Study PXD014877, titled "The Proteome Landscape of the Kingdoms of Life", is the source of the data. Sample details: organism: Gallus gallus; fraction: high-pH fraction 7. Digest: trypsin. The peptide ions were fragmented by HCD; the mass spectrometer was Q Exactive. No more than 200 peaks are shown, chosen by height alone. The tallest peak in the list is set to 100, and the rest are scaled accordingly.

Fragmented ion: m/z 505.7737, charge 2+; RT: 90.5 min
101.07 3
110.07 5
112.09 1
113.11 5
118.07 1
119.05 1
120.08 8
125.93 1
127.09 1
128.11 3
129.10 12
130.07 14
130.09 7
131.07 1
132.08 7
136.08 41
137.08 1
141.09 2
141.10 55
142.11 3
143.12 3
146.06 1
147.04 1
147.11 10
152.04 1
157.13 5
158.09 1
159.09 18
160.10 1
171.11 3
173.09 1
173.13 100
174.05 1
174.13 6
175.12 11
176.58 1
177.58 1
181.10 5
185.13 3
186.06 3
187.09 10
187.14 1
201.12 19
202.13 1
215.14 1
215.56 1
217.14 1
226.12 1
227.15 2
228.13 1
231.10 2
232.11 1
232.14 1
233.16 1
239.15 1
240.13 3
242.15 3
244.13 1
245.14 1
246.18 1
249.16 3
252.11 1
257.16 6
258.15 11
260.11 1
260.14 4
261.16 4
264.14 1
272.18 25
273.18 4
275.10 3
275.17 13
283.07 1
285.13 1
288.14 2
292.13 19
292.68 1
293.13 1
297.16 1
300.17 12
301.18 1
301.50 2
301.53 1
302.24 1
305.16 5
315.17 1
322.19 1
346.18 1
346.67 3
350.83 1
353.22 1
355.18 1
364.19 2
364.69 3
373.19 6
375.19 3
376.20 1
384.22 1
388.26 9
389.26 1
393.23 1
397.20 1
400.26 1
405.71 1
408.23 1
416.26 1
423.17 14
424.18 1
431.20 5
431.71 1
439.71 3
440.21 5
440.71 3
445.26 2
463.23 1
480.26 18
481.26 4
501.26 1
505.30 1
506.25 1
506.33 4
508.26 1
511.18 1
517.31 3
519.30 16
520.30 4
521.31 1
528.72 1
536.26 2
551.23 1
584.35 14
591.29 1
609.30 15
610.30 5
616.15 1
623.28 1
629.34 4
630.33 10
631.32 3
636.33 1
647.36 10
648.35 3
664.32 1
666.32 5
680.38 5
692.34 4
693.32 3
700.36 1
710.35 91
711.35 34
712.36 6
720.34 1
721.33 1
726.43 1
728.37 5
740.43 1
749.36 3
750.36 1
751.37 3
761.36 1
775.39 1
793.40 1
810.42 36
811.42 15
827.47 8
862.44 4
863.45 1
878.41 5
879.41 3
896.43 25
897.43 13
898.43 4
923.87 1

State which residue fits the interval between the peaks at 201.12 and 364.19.
Measured gap 163.07 versus residue mass 163.06: a match to tyrosine (Y).

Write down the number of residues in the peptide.
8 residues long.

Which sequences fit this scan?
SLYQMIQK
Estimated confidence: probable, 90%

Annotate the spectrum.
173.13 = a2+; 136.08 = imm Y; 810.42 = y6+; 201.12 = b2+; 519.30 = y4+; 811.42 = y6+ isotope; 423.17 = internal YQM; 275.17 = y2+; 129.10 = y1-H2O+; 258.15 = y2-NH3+; 630.33 = y5-NH3+; 647.36 = y5+; 147.11 = y1+; 388.26 = y3+; 130.09 = y1-NH3+; 257.16 = y2-H2O+; 373.19 = internal QMI; 174.13 = a2+ isotope; 520.30 = y4+ isotope; 101.07 = imm Q; 536.26 = internal LYQM; 364.19 = b3+; 405.71 = y6++; 389.26 = y3+ isotope; 137.08 = imm Y isotope; 397.20 = y6-NH3++; 793.40 = y6-NH3+; 202.13 = b2+ isotope; 346.18 = b3-H2O+; 424.18 = internal YQM isotope; 623.28 = b5+

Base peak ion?
m/z 173.13: a2+, the first 2 residues (SL), charge 1+, minus CO.

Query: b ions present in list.
b2, b3 and b5.

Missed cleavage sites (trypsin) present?
None.

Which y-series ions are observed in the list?
y1, y2, y3, y4, y5 and y6.